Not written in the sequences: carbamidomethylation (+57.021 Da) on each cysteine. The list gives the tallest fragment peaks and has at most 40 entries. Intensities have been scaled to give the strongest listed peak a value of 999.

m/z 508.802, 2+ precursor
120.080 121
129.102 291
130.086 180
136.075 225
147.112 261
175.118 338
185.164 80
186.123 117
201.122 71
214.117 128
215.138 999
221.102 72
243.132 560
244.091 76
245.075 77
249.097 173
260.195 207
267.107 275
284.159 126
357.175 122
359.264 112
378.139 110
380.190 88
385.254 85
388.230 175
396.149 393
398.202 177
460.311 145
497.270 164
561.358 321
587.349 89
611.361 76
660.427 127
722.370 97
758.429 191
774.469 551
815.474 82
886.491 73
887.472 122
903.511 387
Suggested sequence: IENVTTVLK (0.99)
Monoisotopic mass: 1015.5914 Da
Species: Mus musculus
Peak identities: 129.10: y1-H2O; 130.09: y1-NH3; 147.11: y1; 186.12: internal-NV-CO; 201.12: internal-VT; 214.12: internal-NV; 215.14: a2; 243.13: b2; 244.09: internal-EN; 260.20: y2; 357.18: b3; 359.26: y3; 460.31: y4; 561.36: y5; 660.43: y6; 774.47: y7; 886.49: y8-NH3; 903.51: y8

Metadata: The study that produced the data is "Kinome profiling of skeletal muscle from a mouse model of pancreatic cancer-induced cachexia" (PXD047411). Sample from Mus musculus. Experimental condition: strain: C57BL/6J; material: quadriceps muscle; extract: multiplexed kinase inhibitor bead enrichment. The proteins had been digested by trypsin. Setup: Q Exactive HF, HCD.